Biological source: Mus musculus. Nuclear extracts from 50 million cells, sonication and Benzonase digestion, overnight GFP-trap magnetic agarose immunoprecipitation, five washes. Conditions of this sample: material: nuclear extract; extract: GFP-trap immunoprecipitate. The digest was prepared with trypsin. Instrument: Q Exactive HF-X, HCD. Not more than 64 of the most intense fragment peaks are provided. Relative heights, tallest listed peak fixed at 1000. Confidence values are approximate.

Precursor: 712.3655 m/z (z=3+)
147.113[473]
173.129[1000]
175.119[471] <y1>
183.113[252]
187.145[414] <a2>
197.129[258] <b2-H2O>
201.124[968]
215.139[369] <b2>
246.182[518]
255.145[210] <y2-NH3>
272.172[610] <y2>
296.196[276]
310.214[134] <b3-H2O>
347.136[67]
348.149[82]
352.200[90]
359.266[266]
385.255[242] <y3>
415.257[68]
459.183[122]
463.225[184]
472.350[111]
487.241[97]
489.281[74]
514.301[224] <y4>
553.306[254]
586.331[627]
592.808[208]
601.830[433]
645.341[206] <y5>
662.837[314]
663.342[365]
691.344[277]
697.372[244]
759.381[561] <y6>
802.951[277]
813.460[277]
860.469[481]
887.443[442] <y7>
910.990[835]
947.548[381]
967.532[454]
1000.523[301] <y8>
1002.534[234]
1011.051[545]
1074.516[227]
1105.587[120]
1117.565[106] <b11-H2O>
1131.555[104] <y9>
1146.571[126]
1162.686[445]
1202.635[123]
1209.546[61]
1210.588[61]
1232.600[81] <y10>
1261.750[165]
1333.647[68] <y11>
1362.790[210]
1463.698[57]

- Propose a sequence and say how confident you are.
  LTLASQTSTTMLQNMELPR (prob. 99%)
Probable co-eluting peptide: LSLTDNQTVSKEFQALIVK [z=3] - y1 147.113, b2 201.124, y2 246.182, y3 359.266, b4 415.257, y4 472.350, y10 1162.686, y11 1261.750, y12 1362.790